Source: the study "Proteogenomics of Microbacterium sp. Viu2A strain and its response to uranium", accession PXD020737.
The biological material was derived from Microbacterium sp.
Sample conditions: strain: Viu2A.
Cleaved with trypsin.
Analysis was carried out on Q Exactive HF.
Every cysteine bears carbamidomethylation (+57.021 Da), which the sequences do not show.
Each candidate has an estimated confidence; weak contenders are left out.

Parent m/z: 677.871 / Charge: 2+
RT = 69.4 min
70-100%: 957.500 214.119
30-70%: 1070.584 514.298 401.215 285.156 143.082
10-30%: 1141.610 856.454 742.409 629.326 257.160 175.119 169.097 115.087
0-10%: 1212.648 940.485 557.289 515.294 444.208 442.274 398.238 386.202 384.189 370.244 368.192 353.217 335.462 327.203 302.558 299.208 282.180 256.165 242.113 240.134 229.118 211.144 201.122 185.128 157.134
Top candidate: AAAAITNLDLPER [secure]
Chemical formula: C58H99N17O20
Monoisotopic mass: 1353.7252 Da
Matched intensity: 88%
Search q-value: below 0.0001
Observed mass: 1353.727 Da
Peak labels:
* 115.087 = a2
* 143.082 = b2
* 157.134 = internal AI-CO
* 175.119 = y1
* 185.128 = internal AI
* 201.122 = internal LD-CO
* 211.144 = internal LP
* 214.119 = b3
* 229.118 = internal LD
* 256.165 = internal AAI
* 257.160 = a4
* 285.156 = b4
* 327.203 = internal AAAI
* 370.244 = a5
* 384.189 = y3-NH3
* 398.238 = b5
* 401.215 = y3
* 444.208 = internal TNLD
* 514.298 = y4
* 629.326 = y5
* 742.409 = y6
* 856.454 = y7
* 957.500 = y8
* 1070.584 = y9
* 1212.648 = y11